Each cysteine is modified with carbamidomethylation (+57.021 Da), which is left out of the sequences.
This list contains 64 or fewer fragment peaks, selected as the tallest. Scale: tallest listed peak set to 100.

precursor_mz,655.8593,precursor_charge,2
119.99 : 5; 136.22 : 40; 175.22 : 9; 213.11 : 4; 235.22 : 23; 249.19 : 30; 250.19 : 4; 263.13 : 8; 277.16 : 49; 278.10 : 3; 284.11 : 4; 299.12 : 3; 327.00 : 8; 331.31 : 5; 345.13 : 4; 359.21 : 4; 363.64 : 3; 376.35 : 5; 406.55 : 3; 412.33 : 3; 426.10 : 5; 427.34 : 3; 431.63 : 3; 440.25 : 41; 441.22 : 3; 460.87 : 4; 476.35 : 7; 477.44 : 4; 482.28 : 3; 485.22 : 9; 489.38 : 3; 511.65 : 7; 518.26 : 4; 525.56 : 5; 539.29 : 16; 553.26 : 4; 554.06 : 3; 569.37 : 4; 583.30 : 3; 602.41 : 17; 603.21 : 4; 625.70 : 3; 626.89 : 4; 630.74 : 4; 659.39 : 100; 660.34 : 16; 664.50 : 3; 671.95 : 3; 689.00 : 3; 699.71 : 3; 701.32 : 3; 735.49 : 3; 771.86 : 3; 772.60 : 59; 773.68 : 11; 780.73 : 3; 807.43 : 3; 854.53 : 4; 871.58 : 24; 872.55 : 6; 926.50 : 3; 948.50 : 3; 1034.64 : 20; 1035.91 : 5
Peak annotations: 659.39 [y7] | 772.60 [y8] | 277.16 [b2] | 440.25 [b3] | 136.22 [immonium Y] | 249.19 [a2] | 871.58 [y9] | 1034.64 [y10] | 602.41 [y6] | 539.29 [b4] | 660.34 [y7 iso1] | 773.68 [y8 iso1] | 175.22 [y1] | 872.55 [y9 iso1] | 359.21 [y3] | 854.53 [y9-NH3] | 603.21 [y6 iso1] | 441.22 [b3 iso1] | 412.33 [a3]
Peptide: LYYVLGGGEAIR (0.99)
PTMs: none | Calculated monoisotopic mass: 1309.7030 Da | Error: +0.8 ppm | Cleavages seen: 7 of 11 | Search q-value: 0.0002 | Neutral mass: 1309.704 Da | Order not fixed by the main ion series: L1-Y2, G7-E9, A10-I11

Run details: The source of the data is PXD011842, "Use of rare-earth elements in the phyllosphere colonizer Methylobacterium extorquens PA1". The biological material was derived from Methylorubrum extorquens PA1. Enzyme used for proteolysis: trypsin. The measurements used Orbitrap Fusion as the mass spectrometer and HCD for fragmentation. Fragment m/z values are accurate only to about 0.5.